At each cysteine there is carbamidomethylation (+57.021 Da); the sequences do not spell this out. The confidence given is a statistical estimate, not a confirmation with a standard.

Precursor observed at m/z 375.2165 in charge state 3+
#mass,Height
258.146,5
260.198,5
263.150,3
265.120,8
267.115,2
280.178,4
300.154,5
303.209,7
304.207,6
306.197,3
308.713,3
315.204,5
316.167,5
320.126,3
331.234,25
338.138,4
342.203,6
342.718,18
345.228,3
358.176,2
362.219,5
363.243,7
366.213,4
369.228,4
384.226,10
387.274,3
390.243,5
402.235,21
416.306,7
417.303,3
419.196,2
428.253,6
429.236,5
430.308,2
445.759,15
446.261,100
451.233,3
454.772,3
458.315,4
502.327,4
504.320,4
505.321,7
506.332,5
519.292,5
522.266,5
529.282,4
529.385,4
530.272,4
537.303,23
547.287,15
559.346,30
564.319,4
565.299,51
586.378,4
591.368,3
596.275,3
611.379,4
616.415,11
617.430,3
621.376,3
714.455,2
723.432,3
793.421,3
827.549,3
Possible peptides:
  KVSSYIDLAK | very high
Mods: none
Chemical formula: C51H86N12O16
Calculated mass: 1122.6285 Da
Mass error: -0.7 ppm
Intensity explained: 57%
Bonds covered: 5 of 9
Protein: L-glutamate gamma-semialdehyde dehydrogenase (pruA, Q1CZZ5)
Protein positions: 379-388
Marked peaks: [(446.26, "y4"), (565.30, "b5"), (559.35, "y5"), (331.23, "y3"), (537.30, "a5"), (402.24, "b4"), (547.29, "b5-H2O"), (384.23, "b4-H2O"), (428.25, "y4-H2O"), (342.20, "int. IDL"), (429.24, "y4-NH3"), (300.15, "int. DLA"), (315.20, "b3"), (280.18, "y5(2+)")]

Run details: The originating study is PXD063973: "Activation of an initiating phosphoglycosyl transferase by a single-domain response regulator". Organism(s): Myxococcus xanthus DK 1622. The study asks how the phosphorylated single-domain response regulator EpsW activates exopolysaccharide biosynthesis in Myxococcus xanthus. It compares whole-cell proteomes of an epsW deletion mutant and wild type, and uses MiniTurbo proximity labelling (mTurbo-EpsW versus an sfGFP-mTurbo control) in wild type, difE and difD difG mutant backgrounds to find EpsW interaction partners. Sample details: strain: DK1622 background; material: cells. Digestion protease: trypsin. The measurements used Orbitrap Exploris 480 as the mass spectrometer and HCD for fragmentation.